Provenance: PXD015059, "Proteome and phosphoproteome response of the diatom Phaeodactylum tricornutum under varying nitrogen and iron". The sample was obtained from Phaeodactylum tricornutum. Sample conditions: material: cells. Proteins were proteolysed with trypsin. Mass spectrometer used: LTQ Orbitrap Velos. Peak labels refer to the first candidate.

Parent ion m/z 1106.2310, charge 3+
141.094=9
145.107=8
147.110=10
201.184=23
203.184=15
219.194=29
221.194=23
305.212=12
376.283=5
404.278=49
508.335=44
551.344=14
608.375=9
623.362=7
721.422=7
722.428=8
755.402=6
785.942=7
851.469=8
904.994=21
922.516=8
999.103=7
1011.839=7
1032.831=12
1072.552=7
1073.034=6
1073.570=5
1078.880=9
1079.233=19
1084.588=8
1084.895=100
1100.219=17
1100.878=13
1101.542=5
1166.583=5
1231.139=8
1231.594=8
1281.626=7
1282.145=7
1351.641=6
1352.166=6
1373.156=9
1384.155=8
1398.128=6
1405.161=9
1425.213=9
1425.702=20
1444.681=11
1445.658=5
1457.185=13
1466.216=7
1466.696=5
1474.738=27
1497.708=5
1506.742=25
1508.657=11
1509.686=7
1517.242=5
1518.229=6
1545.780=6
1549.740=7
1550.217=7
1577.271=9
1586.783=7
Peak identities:
* 508.335 = y2
* 623.362 = y3
* 722.428 = y4
* 851.469 = y5
* 922.516 = y6
* 721.422 = y8++
* 785.942 = y9++
* 904.994 = y11++
* 1072.552 = y14++
* 1281.626 = y18++
* 1457.185 = y21++
* 404.278 = b1
* 551.344 = b2
* 755.402 = b4
* 1405.161 = b20++
* 1166.583 = b9-CH4SO
* 1444.681 = b11-CH4SO
* 376.283 = a1
* 1084.895 = p-CH4SO+++
* 1100.219 = p-H2O+++
* 305.212 = tag ion
Rank 1: (itraq8)-VFGM(ox)TSTEGYDHTESK(itraq8)AEVDGK(itraq8)
Match confidence: 0.99
Molecular formula: C122[13C]21H226N35[15N]3O49S | Theoretical neutral mass: 3315.6697 Da | Share of listed intensity explained: 45% | Bond coverage: 12 of 21 | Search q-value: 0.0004 | Protein: Flavodoxin-like domain-containing protein (PTTT1_LOCUS35102, A0A8J9X989) | Location: 154-175 | Species: Phaeodactylum tricornutum | Observed mass: 3315.671 Da | Residues whose order the peaks leave open: G3-M4, T5-E8, G9-D11, H12-T13, S15-K16, G21-K22